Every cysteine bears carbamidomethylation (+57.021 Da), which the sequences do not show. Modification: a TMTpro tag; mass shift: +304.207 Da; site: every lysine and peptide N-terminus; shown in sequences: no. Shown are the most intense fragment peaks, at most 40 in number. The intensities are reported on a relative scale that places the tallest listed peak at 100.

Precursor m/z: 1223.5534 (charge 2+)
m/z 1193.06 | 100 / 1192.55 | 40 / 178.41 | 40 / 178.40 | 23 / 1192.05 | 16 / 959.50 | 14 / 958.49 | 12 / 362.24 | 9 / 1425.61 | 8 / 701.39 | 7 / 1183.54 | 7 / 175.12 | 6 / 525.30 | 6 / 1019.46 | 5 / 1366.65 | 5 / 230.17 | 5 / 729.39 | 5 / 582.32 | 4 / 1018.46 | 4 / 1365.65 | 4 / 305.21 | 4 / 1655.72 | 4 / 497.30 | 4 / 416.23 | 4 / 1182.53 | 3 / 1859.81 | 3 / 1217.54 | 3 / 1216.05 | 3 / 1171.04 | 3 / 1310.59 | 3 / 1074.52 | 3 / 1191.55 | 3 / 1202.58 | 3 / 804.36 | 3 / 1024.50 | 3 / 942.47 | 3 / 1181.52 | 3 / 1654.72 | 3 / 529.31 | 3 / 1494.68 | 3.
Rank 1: GYGFCEYQDQETALSAM(ox)R, fairly confident
Modified residues: oxidation on M17
Monoisotopic mass: 2445.0902 Da
Explained intensity: 25%
Cleavages seen: 7 of 17
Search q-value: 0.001
Measured neutral mass: 2445.092 Da
Order not shown by the fragments: C5-E6, Q8-M17
Labelled peaks: y1 at 175.12 | intact tag at 305.21 | b1 at 362.24 | y4-CH4SO at 416.23 | a2 at 497.30 | b2 at 525.30 | y5-CH4SO at 529.31 | b3 at 582.32 | a4 at 701.39 | b4 at 729.39 | y9-CH4SO at 958.49 | y9-CH4SO isotope at 959.50 | b6 at 1018.46 | b6 isotope at 1019.46 | b7 at 1181.52 | b7 isotope at 1182.53 | precursor-CH4SO 2+ at 1191.55

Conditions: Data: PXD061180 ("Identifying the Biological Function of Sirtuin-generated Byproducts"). The origin of the sample is Homo sapiens. Peptides were produced with trypsin as the protease. Setup: Orbitrap Fusion Lumos, HCD.